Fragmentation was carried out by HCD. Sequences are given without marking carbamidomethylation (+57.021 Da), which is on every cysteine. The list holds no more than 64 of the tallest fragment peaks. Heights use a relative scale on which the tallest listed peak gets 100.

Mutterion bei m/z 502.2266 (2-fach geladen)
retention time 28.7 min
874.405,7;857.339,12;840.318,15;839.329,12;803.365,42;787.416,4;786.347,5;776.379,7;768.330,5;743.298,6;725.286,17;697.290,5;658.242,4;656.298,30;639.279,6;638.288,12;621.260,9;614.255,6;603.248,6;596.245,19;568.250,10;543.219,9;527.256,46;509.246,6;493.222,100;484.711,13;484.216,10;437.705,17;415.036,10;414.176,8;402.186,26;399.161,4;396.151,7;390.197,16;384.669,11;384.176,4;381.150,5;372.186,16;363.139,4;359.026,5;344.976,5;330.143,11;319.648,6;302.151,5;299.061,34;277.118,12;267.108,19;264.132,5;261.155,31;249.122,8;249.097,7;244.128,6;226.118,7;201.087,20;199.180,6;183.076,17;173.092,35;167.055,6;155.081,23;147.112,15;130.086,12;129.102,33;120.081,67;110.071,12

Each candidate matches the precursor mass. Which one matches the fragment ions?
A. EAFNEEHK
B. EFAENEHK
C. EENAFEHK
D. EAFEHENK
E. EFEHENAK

The answer is D, EAFEHENK.

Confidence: secure
Annotated peaks: 110.071 -> imm(H), 120.081 -> imm(F), 129.102 -> y1-H2O+, 130.086 -> y1-NH3+, 147.112 -> y1+, 173.092 -> a2+, 183.076 -> b2-H2O+, 201.087 -> b2+, 244.128 -> y2-NH3+, 249.097 -> int(EH-H2O), 249.122 -> int(FE-CO), 261.155 -> y2+, 264.132 -> y4++, 267.108 -> int(EH), 277.118 -> int(FE), 319.648 -> y5-H2O++, 330.143 -> b3-H2O+, 363.139 -> int(HEN-H2O), 372.186 -> y3-H2O+, 381.150 -> int(HEN), 390.197 -> y3+, 396.151 -> int(EHE), 402.186 -> y6++, 414.176 -> int(FEH), 437.705 -> y7++, 493.222 -> prec-H2O++, 509.246 -> y4-H2O+, 527.256 -> y4+, 543.219 -> int(FEHE), 596.245 -> b5-H2O+, 614.255 -> b5+, 638.288 -> y5-H2O+, 656.298 -> y5+, 725.286 -> b6-H2O+, 743.298 -> b6+, 786.347 -> y6-NH3+, 803.365 -> y6+, 839.329 -> b7-H2O+, 840.318 -> b7-NH3+, 857.339 -> b7+, 874.405 -> y7+